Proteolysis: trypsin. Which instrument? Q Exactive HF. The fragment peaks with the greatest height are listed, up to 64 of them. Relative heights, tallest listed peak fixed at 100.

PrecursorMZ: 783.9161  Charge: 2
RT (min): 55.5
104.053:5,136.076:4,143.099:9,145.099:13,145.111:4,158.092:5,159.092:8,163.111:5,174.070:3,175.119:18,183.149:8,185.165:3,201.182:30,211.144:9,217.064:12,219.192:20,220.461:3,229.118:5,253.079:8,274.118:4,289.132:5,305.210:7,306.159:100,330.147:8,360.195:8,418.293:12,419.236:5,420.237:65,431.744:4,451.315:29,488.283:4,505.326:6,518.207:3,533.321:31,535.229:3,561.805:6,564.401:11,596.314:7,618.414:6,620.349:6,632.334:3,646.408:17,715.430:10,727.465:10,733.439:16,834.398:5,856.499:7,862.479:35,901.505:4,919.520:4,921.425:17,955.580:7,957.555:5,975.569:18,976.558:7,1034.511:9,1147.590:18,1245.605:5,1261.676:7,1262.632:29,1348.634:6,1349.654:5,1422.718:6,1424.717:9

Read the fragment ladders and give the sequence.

The precursor at m/z 783.9161 with charge 2+ has a neutral mass of 1565.818 Da.

The y ions, taken from the C-terminus, build up from water plus a proton (19.018):
y1 175.119: +156.101 = R
y2 306.159: +131.040 = M
y4 535.229: +229.070 = a gap consistent with D + N
y6 834.398: +299.169 = a gap consistent with L/I + W
y7 921.425: +87.027 = S
y8 1034.511: +113.086 = L/I
y9 1147.590: +113.079 = L/I
Gap between the last y ion and the whole peptide (MH+): 419.23 = D with the terminal +304.21

The b series goes from the N-terminus, and its starting value is a proton (1.007):
b1 420.237: +419.230 = D with the terminal +304.21
b2 533.321: +113.084 = L/I
b3 646.408: +113.087 = L/I
b4 733.439: +87.031 = S
b5 919.520: +186.081 = W
b? 1261.676: +342.156 = an unread stretch
MH+ less water exceeds the last b ion by 287.14, corresponding to a gap consistent with M + R, or T + W

Joining the ladders at b 919.520 and y 535.229: 113.08 = L/I

These singly charged ions give only part of the sequence: [iTRAQ8plex]-DLLSWL(229.070 Da)MR. I and L are not distinguished.

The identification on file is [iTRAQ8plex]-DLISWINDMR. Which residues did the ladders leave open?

ND weighs 229.070, for the gap of 229.070.
Its calculated mass is 1565.818 Da, and the precursor gives 1565.818.

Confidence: 0.99
Identified fragments:
104.05,immonium M
158.09,y1-NH3
159.09,immonium W
175.12,y1
274.12,int(SW)
289.13,y2-NH3
305.21,tag ion
306.16,y2
420.24,b1
505.33,a2
518.21,y4-NH3
533.32,b2
535.23,y4
618.41,a3
646.41,b3
715.43,b4-H2O
733.44,b4
834.40,y6
901.51,b5-H2O
919.52,b5
921.43,y7
1034.51,y8
1147.59,y9
1261.68,b8
Probable co-eluting peptide: [iTRAQ8plex]-IDSLEIM[Oxidation]SAIVEYIK[iTRAQ8plex]/3 at m/z 783.45, with y1 451.32, y2 564.40, y3 727.47, b5 862.48, y5 955.58, b6 975.57